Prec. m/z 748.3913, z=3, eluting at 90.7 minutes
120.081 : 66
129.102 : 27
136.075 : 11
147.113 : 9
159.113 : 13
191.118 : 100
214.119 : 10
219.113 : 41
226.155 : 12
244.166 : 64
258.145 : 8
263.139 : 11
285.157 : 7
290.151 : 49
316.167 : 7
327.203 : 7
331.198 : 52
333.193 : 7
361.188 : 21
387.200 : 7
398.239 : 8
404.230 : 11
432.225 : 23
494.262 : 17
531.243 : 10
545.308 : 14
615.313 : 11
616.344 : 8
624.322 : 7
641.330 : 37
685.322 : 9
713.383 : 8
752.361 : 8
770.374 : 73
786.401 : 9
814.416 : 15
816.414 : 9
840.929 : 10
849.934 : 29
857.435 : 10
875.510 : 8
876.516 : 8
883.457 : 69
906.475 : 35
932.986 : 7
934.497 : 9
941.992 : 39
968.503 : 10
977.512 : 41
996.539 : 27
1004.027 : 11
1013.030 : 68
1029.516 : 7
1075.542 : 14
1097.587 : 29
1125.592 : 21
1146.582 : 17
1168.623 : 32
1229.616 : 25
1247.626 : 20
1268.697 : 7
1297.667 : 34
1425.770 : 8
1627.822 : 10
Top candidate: AFAAALASDKEATLLEFYSPK
Estimated probability: 0.99
Formula: C104H159N23O32 | Monoisotopic mass: 2242.1522 Da | Mass error: -0.0 ppm | Intensity explained: 89% | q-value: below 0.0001 | Source protein: Thioredoxin domain-containing protein (KIW84_063695, A0A9D4W8A5)
Annotation:
120.081 : 66 [immonium F]
129.102 : 27 [y1-H2O]
136.075 : 11 [immonium Y]
147.113 : 9 [y1]
159.113 : 13 [?]
191.118 : 100 [a2]
214.119 : 10 [int. AAA]
219.113 : 41 [b2]
226.155 : 12 [y2-H2O]
244.166 : 64 [y2]
258.145 : 8 [int. KE]
263.139 : 11 [?]
285.157 : 7 [?]
290.151 : 49 [b3]
316.167 : 7 [?]
327.203 : 7 [int. AAAL]
331.198 : 52 [y3]
333.193 : 7 [a4]
361.188 : 21 [b4]
387.200 : 7 [?]
398.239 : 8 [?]
404.230 : 11 [a5]
432.225 : 23 [b5]
494.262 : 17 [y4]
531.243 : 10 [?]
545.308 : 14 [b6]
615.313 : 11 [b13-H2O++]
616.344 : 8 [b7]
624.322 : 7 [b13++]
641.330 : 37 [y5]
685.322 : 9 [?]
713.383 : 8 [y12++]
752.361 : 8 [y6-H2O]
770.374 : 73 [y6]
786.401 : 9 [?]
814.416 : 15 [y14++]
816.414 : 9 [?]
840.929 : 10 [y15-H2O++]
849.934 : 29 [y15++]
857.435 : 10 [?]
875.510 : 8 [?]
876.516 : 8 [?]
883.457 : 69 [y7]
906.475 : 35 [y16++]
932.986 : 7 [y17-H2O++]
934.497 : 9 [?]
941.992 : 39 [y17++]
968.503 : 10 [y18-H2O++]
977.512 : 41 [y18++]
996.539 : 27 [y8]
1004.027 : 11 [y19-H2O++]
1013.030 : 68 [y19++]
1029.516 : 7 [?]
1075.542 : 14 [b11]
1097.587 : 29 [y9]
1125.592 : 21 [?]
1146.582 : 17 [b12]
1168.623 : 32 [y10]
1229.616 : 25 [b13-H2O]
1247.626 : 20 [b13]
1268.697 : 7 [?]
1297.667 : 34 [y11]
1425.770 : 8 [y12]
1627.822 : 10 [y14]

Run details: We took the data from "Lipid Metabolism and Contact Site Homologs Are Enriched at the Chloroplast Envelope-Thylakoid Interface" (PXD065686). Source organism: Lathyrus oleraceus. Proteolytic enzyme: trypsin. Acquisition instrument: Orbitrap Eclipse.